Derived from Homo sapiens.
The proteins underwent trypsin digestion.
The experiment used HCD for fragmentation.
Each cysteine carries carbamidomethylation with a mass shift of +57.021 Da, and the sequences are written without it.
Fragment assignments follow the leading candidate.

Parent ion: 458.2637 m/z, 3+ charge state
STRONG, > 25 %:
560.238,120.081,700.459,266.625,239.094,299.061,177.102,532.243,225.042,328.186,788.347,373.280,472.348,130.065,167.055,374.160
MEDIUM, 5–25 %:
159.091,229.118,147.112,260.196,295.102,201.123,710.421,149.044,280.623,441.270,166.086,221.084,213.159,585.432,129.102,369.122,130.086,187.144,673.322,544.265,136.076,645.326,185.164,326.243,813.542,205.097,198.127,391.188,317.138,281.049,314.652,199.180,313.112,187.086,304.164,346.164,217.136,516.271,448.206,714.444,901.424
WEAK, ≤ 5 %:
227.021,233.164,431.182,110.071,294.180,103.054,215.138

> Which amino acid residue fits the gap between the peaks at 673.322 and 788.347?
That is a gap of 115.025, so it matches aspartate (D) (residue mass 115.027).

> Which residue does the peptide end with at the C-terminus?
Residue: lysine (K).

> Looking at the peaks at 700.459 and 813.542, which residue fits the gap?
The residue mass of leucine or isoleucine (L/I) is 113.084, which matches the gap of 113.083.

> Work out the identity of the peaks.
147.112 (y1), 260.196 (y2), 373.280 (y3), 187.144 (y3++), 472.348 (y4), 585.432 (y5), 700.459 (y6), 813.542 (y7), 317.138 (b2), 374.160 (b3), 560.238 (b4), 280.623 (b4++), 673.322 (b5), 788.347 (b6), 901.424 (b7), 129.102 (y1-H2O), 130.086 (y1-NH3), 346.164 (a3), 532.243 (a4), 645.326 (a5), 326.243 (internal LVL), 328.186 (internal DLV), 441.270 (internal LDLV), 159.091 (imm(W))

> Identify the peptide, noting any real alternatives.
RCGWLDLVLLK
Reliability: 99%

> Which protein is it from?
Adenylosuccinate synthetase isozyme 2 (ADSS2, P30520), residues 337 to 347.

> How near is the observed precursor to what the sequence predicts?
The theoretical m/z is 458.2638, which gives an error of -0.3 ppm.